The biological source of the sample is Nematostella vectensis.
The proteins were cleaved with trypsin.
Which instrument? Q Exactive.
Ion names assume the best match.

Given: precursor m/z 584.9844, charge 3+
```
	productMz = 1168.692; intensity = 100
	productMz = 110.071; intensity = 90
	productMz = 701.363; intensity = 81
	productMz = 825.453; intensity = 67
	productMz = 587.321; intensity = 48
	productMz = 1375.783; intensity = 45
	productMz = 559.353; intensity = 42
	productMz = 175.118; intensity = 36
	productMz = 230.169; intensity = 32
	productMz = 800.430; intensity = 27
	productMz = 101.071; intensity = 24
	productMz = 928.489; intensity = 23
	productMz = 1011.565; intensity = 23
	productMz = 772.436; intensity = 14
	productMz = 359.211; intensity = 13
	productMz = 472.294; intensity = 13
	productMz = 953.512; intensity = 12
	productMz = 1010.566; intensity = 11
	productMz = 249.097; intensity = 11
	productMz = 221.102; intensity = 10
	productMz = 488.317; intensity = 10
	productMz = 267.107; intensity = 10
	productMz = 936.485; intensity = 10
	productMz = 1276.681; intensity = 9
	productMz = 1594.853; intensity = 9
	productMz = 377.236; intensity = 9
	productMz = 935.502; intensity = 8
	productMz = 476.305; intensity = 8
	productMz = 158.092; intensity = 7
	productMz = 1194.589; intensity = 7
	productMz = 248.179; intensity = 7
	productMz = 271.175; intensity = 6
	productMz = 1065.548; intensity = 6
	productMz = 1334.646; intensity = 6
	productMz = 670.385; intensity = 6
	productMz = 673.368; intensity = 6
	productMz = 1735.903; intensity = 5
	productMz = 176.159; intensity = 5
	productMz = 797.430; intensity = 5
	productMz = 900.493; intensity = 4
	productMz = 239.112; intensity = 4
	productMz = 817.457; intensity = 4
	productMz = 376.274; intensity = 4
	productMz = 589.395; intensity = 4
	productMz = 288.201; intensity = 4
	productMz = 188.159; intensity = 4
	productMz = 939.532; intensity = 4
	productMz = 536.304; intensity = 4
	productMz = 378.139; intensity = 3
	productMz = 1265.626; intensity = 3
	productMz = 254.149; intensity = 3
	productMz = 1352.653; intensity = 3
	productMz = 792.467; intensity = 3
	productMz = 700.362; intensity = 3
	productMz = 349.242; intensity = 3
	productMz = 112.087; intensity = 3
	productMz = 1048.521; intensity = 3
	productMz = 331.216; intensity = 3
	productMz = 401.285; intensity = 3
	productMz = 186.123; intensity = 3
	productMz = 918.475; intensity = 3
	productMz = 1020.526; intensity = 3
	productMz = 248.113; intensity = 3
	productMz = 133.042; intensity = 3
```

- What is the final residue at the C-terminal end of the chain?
  R = arginine.

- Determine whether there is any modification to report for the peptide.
  Yes. Modification list: a TMT 6/10/11-plex tag on the N-terminus.

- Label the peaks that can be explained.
  175.12 is y1+ +R, 288.20 is y2+ +L, 401.29 is y3+ +L, 488.32 is y4+ +S, 559.35 is y5+ +A, 825.45 is y7+ +HE, 953.51 is y8+ +Q, 359.21 is b1+ +(+229.16)-E, 472.29 is b2+ +I, 587.32 is b3+ +D, 701.36 is b4+ +N, 800.43 is b5+ +V, 928.49 is b6+ +Q, 1065.55 is b7+ +H, 1194.59 is b8+ +E, 1265.63 is b9+ +A, 1352.65 is b10+ +S, 158.09 is y1-NH3+, 271.18 is y2-NH3+, 670.39 is y6-H2O+, 935.50 is y8-H2O+, 936.49 is y8-NH3+, 1048.52 is b7-NH3+, 1334.65 is b10-H2O+, 331.22 is a1+, 673.37 is a4+, 772.44 is a5+, 900.49 is a6+, 239.11 is internal-HE-CO, 249.10 is internal-HE-H2O, 267.11 is internal-HE, 101.07 is imm Q, 110.07 is imm H, 112.09 is imm R-NH3, 230.17 is whole tag

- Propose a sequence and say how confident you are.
  (+229.16)-EIDNVQHEASLLR
Confidence: 99%
Alternatives: none found

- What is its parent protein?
  Conserved oligomeric Golgi complex subunit 7 (NEMVEDRAFT_v1g119484, A7SIE6), residues 69 to 81.

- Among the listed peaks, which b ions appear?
  b1, b2, b3, b4, b5, b6, b7, b8, b9 and b10.

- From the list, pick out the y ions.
  y1, y2, y3, y4, y5, y7 and y8.